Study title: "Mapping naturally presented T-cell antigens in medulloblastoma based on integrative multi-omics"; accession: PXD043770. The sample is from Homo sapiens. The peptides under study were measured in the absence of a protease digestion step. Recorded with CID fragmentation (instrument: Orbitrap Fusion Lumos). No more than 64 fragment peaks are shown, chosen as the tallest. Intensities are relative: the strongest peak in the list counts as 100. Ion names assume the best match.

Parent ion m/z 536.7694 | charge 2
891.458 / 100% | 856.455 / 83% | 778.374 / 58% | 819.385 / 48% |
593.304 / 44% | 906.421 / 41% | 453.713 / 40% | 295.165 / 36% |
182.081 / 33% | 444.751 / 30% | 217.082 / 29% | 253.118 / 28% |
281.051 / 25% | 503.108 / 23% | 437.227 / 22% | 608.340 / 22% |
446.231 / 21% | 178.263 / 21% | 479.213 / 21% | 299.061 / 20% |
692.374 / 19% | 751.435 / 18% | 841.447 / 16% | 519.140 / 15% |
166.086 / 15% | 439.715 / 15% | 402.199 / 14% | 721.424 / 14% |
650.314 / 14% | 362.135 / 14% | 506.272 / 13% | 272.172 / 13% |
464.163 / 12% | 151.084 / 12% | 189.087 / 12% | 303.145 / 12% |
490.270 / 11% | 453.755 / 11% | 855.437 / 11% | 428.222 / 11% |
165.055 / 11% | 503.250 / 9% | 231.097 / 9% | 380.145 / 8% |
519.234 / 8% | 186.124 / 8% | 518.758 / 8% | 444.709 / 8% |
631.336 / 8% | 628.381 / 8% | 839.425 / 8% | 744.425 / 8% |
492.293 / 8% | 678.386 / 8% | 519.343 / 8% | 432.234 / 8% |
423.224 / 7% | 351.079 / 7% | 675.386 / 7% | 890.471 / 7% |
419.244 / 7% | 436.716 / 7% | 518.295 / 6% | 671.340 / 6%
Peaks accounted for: y1 +Y = 182.081, y2 +L = 295.165, y3 +Q = 423.224, y5 +TF = 671.340, y7 +GK = 856.455, b2 +SE = 217.082, b4 +GK = 402.199, b5 +T = 503.250, b6 +F = 650.314, b7 +Q = 778.374, b8 +L = 891.458, b8^2+ = 446.231, y7-NH3 = 839.425, b8-H2O^2+ = 437.227, a2 = 189.087
Call: SEGKTFQLY - high, 99%
Formula: C49H73N11O16 | Error: +0.5 ppm | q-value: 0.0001 | Source protein: Mitogen-activated protein kinase kinase kinase kinase 5 (MAP4K5, Q9Y4K4) | Residues: 568-576 | Protein's organism: Homo sapiens | Order not shown by the fragments: S1-E2, G3-K4